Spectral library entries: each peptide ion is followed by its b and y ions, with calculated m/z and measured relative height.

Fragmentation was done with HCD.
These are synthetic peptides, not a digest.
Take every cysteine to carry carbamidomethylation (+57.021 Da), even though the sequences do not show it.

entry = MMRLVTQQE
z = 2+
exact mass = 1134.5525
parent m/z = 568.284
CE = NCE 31
Ion m/z   Abund     Ion
148.060   0.26      y1
263.088   0.03      b2
276.119   0.32      y2
316.175   0.03      b5 2+
366.698   0.07      b6 2+
404.178   0.03      y3
419.189   0.16      b3
430.728   0.13      b7 2+
494.757   0.05      b8 2+
505.225   0.04      y4
532.273   0.18      b4
631.342   1.00      b5
732.390   0.52      b6
860.448   0.84      b7
873.479   0.08      y7
988.507   0.17      b8
1004.519  0.04      y8

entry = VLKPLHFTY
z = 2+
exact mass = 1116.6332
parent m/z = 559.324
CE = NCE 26
Ion m/z   Abund     Ion
182.081   0.16      y1
213.160   0.29      b2
283.129   0.25      y2
284.132   0.03      y4 2+
341.255   0.04      b3
344.729   0.08      b6 2+
418.263   0.13      b7 2+
430.197   0.06      y3
453.248   0.42      y7 2+
468.787   0.36      b8 2+
509.790   0.16      y8 2+
551.392   0.04      b5
567.256   0.13      y4
680.340   0.03      y5
688.450   0.20      b6
777.393   1.00      y6
835.519   0.20      b7
905.488   0.68      y7
936.567   0.03      b8
1018.572  0.12      y8

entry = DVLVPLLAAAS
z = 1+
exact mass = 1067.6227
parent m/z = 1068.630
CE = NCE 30
Ion m/z   Abund     Ion
177.087   0.01      y2
215.103   0.35      b2
248.124   0.01      y3
319.161   0.01      y4
328.187   1.00      b3
427.255   0.26      b4
432.245   0.06      y5
524.308   0.07      b5
637.392   0.06      b6
642.382   0.46      y7
741.451   0.02      y8
750.476   0.05      b7
821.513   0.07      b8
892.550   0.06      b9

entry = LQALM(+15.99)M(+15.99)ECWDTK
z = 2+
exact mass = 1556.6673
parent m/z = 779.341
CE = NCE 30
Ion m/z   Abund     Ion
147.113   0.11      y1
242.150   1.00      b2
248.160   0.41      y2
313.187   0.68      b3
363.187   0.19      y3
426.271   0.07      b4
549.267   0.18      y4
566.709   0.17      y8 2+
573.307   0.04      b5
623.251   0.10      y9 2+
658.770   0.14      y10 2+
709.297   0.23      y5
722.799   0.07      y11 2+
838.340   0.17      y6
849.384   0.02      b7
985.375   0.29      y7
1009.415  0.02      b8
1132.411  0.37      y8
1245.495  0.23      y9
1316.532  0.56      y10

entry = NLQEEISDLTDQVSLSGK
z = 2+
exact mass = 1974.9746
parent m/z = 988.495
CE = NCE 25
Ion m/z   Abund     Ion
147.113   0.02      y1
204.134   0.12      y2
228.134   0.12      b2
291.166   0.41      y3
356.193   0.34      b3
404.250   0.10      y4
485.235   0.19      b4
491.282   0.45      y5
590.351   0.11      y6
614.278   0.40      b5
718.409   0.11      y7
727.362   0.29      b6
814.394   0.07      b7
833.436   0.25      y8
874.931   0.12      y16 2+
929.421   0.07      b8
931.473   0.03      y17 2+
934.484   0.43      y9
1042.505  0.09      b9
1047.568  0.19      y10
1143.553  0.03      b10
1162.595  0.31      y11
1249.627  1.00      y12
1258.580  0.02      b11
1362.711  0.38      y13
1386.638  0.03      b12
1485.707  0.06      b13
1491.754  0.22      y14
1620.796  0.23      y15
1685.823  0.02      b15
1748.855  0.05      y16
1772.855  0.02      b16

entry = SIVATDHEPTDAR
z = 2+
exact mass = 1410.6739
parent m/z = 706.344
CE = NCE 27
Ion m/z   Abund     Ion
175.119   0.05      y1
201.123   0.30      b2
246.156   1.00      y2
300.192   0.27      b3
361.183   0.02      y3
371.229   0.08      b4
413.196   0.08      y7 2+
462.231   0.01      y4
470.710   0.03      y8 2+
472.277   0.02      b5
521.233   0.17      y9 2+
556.752   0.40      y10 2+
559.283   0.43      y5
587.304   0.04      b6
606.286   0.66      y11 2+
662.828   0.04      y12 2+
688.326   0.23      y6
724.362   0.10      b7
825.385   0.33      y7
853.405   0.30      b8
940.412   0.22      y8
1041.460  0.32      y9
1051.505  0.01      b10
1112.497  0.34      y10
1166.532  0.53      b11
1211.565  0.16      y11
1237.570  0.03      b12

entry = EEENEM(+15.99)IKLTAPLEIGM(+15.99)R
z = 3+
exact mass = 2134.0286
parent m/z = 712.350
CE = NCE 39
Ion m/z   Abund     Ion
175.119   1.00      y1
259.092   0.15      b2
379.176   0.43      y3
416.223   0.31      y7 2+
492.260   0.44      y4
621.302   0.61      y5
631.221   0.10      b5
734.387   0.38      y6
831.439   0.67      y7
902.476   0.16      y8
1003.500  0.18      y17 2+
1003.524  0.18      y9
1116.608  0.12      y10

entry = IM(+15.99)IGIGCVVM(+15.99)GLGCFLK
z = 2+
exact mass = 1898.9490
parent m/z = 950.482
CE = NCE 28
Ion m/z   Abund     Ion
147.113   0.23      y1
261.127   1.00      b2
374.211   0.29      b3
431.232   0.78      b4
544.316   0.25      b5
624.317   0.39      y5
794.423   0.30      y7
820.422   0.30      y15 2+
941.458   0.53      y8
1040.527  0.39      y9
1356.647  0.77      y12
1469.731  0.20      y13
1526.753  0.38      y14

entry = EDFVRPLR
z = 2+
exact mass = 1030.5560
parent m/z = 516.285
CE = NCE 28
Ion m/z   Abund     Ion
175.119   0.21      y1
245.077   0.06      b2
320.716   0.02      y5 2+
385.256   0.18      y3
392.145   0.05      b3
394.250   1.00      y6 2+
451.764   0.22      y7 2+
647.315   0.07      b5
857.452   0.15      b7

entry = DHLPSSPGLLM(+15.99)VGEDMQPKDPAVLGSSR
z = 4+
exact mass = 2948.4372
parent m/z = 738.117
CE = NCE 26
Ion m/z   Abund     Ion
175.119   0.07      y1
253.093   0.17      b2
349.183   0.02      y3
366.177   0.36      b3
393.727   0.03      y8 2+
396.188   0.08      b8 2+
406.204   0.16      y4
452.730   0.25      b9 2+
509.272   0.44      b10 2+
519.289   0.13      y5
550.262   0.07      b5
563.814   0.10      y11 2+
582.790   0.36      b11 2+
627.844   0.03      y12 2+
632.324   0.11      b12 2+
637.294   0.14      b6
644.977   0.15      y18 3+
660.834   0.03      b13 2+
682.671   0.19      y19 3+
683.664   0.05      b19 3+
693.364   0.14      y13 2+
720.366   0.12      y20 3+
750.877   0.11      y14 2+
771.724   0.13      y22 3+
786.447   0.15      y8
791.368   0.26      b8
815.399   0.16      y15 2+
843.909   1.00      y16 2+
862.096   0.06      y25 3+
893.444   0.56      y17 2+
904.452   0.44      b9
966.961   0.48      y18 2+
1017.536  0.19      b10
1023.503  0.13      y19 2+
1126.621  0.08      y11
1164.572  0.06      b11